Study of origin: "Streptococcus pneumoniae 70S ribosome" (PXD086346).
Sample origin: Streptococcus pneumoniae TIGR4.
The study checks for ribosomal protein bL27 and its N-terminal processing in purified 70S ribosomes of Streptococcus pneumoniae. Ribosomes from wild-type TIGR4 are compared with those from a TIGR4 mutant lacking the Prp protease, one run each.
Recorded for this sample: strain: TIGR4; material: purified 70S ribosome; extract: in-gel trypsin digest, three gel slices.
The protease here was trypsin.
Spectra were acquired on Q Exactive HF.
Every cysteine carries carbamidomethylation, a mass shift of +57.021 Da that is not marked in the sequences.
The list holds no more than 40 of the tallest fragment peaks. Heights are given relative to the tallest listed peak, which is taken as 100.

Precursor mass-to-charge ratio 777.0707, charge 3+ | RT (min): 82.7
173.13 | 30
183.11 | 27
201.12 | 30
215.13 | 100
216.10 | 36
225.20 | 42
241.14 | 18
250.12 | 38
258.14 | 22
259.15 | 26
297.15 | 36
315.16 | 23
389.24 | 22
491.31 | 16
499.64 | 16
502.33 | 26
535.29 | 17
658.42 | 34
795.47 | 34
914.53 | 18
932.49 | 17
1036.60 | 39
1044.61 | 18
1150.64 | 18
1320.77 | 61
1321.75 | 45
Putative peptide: VTNYGCNSIGNILQHGVILEK (90%)
Modified residues: only the fixed ones
Mass error: +0.3 ppm
Cleavages seen: 8 of 20
From protein: FeS assembly protein SufD (SP_0868, A0A0H2UPH0)
Location: 287-307
Annotated peaks:
y3 +LEK 389.24
y4 +I 502.33
y6 +GV 658.42
y7 +H 795.47
y9 +LQ 1036.60
y12 +GNI 1320.77
b2 +VT 201.12
b3 +N 315.16
y2-H2O 258.14
b2-H2O 183.11
b3-H2O 297.15
a2 173.13
internal-TN 216.10